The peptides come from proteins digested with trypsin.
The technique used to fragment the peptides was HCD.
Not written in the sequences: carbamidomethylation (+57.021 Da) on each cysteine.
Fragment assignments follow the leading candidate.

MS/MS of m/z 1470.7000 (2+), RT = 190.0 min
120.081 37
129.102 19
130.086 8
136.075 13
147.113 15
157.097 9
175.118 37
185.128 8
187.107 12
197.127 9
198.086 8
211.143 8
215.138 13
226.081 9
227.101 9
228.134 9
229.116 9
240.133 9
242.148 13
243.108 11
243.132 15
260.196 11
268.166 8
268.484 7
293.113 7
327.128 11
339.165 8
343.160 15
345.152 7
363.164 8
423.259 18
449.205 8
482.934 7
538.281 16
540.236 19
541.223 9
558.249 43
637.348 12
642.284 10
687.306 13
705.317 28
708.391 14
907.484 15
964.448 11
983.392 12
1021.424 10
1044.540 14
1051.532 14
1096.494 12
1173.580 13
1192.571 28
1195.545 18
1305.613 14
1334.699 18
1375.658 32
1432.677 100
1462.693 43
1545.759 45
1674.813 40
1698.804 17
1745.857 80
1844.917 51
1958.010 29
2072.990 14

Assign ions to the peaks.
147.113 (y1); 260.196 (y2); 423.259 (y3); 538.281 (y4); 637.348 (y5); 708.391 (y6); 907.484 (y8); 1044.540 (y9); 1173.580 (y10); 1375.658 (y12); 1432.677 (y13); 1545.759 (y14); 1674.813 (y15); 1745.857 (y16); 1844.917 (y17); 1958.010 (y18); 2072.990 (y19); 343.160 (b3); 558.249 (b5); 705.317 (b6); 983.392 (b8); 1096.494 (b9); 1195.545 (b10); 129.102 (y1-H2O); 130.086 (y1-NH3); 540.236 (b5-H2O); 541.223 (b5-NH3); 687.306 (b6-H2O); 187.107 (a2); 215.138 (int(EL-CO)); 228.134 (int(VQ)); 229.116 (int(DI)); 242.148 (int(LGA)); 243.108 (int(QN)); 243.132 (int(EL)); 345.152 (int(NTF-H2O)); 363.164 (int(NTF)); 120.081 (imm. F); 136.075 (imm. Y)

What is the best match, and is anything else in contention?
DVQNTFYDIVAELGAMEHAQAVDYIK, 99%

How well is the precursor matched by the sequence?
m/z calculated: 1470.7078. Resulting error: -5.3 ppm.

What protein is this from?
NADPH--cytochrome P450 reductase (POR, P16435), residues 638 to 663.

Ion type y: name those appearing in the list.
y1, y2, y3, y4, y5, y6, y8, y9, y10, y12, y13, y14, y15, y16, y17, y18 and y19.

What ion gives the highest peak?
The peak at m/z 1432.677 is assigned to y13, which represents the last 13 residues (GAMEHAQAVDYIK), charge 1+.